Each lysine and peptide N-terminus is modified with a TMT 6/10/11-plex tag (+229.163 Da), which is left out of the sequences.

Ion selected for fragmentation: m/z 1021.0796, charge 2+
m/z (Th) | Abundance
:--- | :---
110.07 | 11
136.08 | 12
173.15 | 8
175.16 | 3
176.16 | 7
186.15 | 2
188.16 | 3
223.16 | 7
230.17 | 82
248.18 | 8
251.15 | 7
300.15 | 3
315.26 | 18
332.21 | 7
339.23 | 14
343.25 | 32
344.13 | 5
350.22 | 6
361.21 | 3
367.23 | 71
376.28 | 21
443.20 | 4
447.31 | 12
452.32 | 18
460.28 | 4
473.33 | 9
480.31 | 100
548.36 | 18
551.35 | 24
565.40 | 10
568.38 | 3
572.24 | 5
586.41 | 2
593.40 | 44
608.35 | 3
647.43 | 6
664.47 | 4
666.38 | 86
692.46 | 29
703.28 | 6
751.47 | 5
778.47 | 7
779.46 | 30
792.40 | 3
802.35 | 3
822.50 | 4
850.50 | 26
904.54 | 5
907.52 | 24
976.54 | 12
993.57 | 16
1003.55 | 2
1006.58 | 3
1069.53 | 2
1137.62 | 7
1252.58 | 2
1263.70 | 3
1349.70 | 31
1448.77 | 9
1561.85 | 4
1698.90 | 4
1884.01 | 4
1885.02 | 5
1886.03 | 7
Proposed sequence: IHIVPDMVEMVTAK 0.99
Molecular formula: C86[13C]8H159N19[15N]2O24S2
Calculated monoisotopic mass: 2040.1517 Da
Precursor error: -3.5 ppm
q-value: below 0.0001
Protein: Nebulin (NEB, F6U1P4)
Observed mass: 2040.145 Da
Residues whose order the peaks leave open: P5-D6
Fragment assignments:
- 376.28: y1
- 447.31: y2
- 548.36: y3
- 647.43: y4
- 778.47: y5
- 907.52: y6
- 1006.58: y7
- 1137.62: y8
- 1349.70: y10
- 1448.77: y11
- 1561.85: y12
- 1698.90: y13
- 343.25: b1
- 480.31: b2
- 593.40: b3
- 692.46: b4
- 904.54: b6
- 1263.70: b9
- 315.26: a1
- 452.32: a2
- 565.40: a3
- 664.47: a4
- 223.16: internal HI-CO
- 251.15: internal HI
- 344.13: internal PDM
- 350.22: internal HIV
- 443.20: internal VPDM
- 572.24: internal PDMVE
- 703.28: internal PDMVEM
- 110.07: imm(H)
- 230.17: tag ion

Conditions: Sample: Equus caballus. Conditions of this sample: strain: Warmblood; material: gluteus medius muscle; mixed groups: myofibrillar myopathy and control horses in one TMT10 set; extract: RIPA buffer protein extract, tryptic peptides. The proteins had been digested by trypsin. For these measurements the instrument was Q Exactive HF.